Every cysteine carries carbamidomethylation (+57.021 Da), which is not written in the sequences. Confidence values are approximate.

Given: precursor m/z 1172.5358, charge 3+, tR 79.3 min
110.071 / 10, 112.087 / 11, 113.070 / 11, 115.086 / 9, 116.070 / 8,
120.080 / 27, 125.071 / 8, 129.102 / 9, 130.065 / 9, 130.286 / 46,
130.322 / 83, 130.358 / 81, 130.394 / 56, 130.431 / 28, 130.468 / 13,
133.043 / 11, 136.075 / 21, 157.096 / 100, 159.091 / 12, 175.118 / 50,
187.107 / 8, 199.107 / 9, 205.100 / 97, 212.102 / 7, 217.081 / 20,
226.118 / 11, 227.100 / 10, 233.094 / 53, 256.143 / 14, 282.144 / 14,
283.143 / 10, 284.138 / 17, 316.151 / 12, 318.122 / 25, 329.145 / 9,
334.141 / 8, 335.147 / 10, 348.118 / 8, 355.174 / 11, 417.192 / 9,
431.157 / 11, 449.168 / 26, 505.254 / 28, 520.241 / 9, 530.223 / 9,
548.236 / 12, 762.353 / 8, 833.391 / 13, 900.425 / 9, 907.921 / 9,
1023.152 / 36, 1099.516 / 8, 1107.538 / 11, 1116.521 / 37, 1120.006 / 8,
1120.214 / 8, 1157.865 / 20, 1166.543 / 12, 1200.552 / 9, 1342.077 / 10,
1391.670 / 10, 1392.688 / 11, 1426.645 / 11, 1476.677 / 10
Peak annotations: y1 +R 175.118, y2 +C 335.147, y4 +AV 505.254, y6 +QE 762.353, y7 +A 833.391, y9 +PW 1116.521, y17++ 1107.538, b2 +TM 233.094, b3 +T 334.141, b4 +D 449.168, b5 +V 548.236, b16++ 907.921, b20++ 1200.552, y2-NH3 318.122, y23-NH3++ 1426.645, b4-H2O 431.157, b5-H2O 530.223, a2 205.100, a5 520.241, parent-H2O+++ 1166.543, int. VG-CO 129.102, int. VG 157.096, int. PE-CO 199.107, int. NP 212.102, int. TD 217.081, int. QP 226.118, int. PE 227.100, int. PW-CO 256.143, int. PW 284.138, int. TDV 316.151, int. AQE 329.145, int. MTD 348.118, int. PWA 355.174, immonium R-NH3 112.087, immonium F 120.080, immonium C(cam) 133.043, immonium Y 136.075, immonium W 159.091
Interpretation: TMTDVVGNPEEERRAEFYFQPWAQEAVCR
Reliability: fairly confident
Mods: only the fixed ones
Explained intensity: 59%
Bonds covered: 12 of 28
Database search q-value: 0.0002
Organism: Homo sapiens
Neutral mass: 3514.586 Da

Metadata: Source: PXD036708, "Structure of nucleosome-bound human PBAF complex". The analysed material came from Homo sapiens. Experimental condition: strain: Expi293F; material: purified recombinant PBAF complex bound to acetylated nucleosome; treatment: DSS cross-linking with ADP-BeF3. Proteins were proteolysed with trypsin. Instrument and fragmentation method: Q Exactive, HCD.